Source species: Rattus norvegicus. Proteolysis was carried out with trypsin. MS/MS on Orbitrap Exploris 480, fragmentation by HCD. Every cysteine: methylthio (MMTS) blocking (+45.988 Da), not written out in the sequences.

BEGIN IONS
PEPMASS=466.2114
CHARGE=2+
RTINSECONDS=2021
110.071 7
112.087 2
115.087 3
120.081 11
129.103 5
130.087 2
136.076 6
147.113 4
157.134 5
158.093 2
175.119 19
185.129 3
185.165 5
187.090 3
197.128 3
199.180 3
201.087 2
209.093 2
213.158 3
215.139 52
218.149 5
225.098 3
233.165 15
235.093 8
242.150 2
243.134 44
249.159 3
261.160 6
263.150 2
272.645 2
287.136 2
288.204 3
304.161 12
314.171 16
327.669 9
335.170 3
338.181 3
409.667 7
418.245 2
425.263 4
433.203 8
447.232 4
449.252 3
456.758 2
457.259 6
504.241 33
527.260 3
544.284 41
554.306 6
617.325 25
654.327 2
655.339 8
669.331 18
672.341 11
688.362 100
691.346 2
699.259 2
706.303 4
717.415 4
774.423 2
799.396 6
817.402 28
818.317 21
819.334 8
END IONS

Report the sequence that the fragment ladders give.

A neutral mass of 930.408 Da follows from the precursor at m/z 466.2114 with charge 2+.

From the C-terminus, the y series, with water plus one proton (19.018) as its origin:
y1 175.119: +156.101 = R
y2 288.204: +113.085 = L/I
y3 425.263: +137.059 = H
y4 554.306: +129.043 = E
y5 669.331: +115.025 = D
Step from the final y ion to the whole peptide (MH+): 262.08 = tentatively C(+45.99) + L/I, or D + F, or M + M, order unknown

Partial sequence: {262.08}DEHLR. L stands for leucine or isoleucine, which have the same mass.

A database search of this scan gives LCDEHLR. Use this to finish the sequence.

262.08: LC(mmts), 262.081 by calculation
Total: 930.405 Da calculated, 930.408 Da from the precursor.

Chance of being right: 0.99
Fragment annotation:
y1: 175.119
y5: 669.331
a2: 235.093
y6^2+: 409.667
imm(H): 110.071
y4: 554.306
y3: 425.263
y5^2+: 335.170
y2: 288.204
y1-NH3: 158.093
imm(R-NH3): 112.087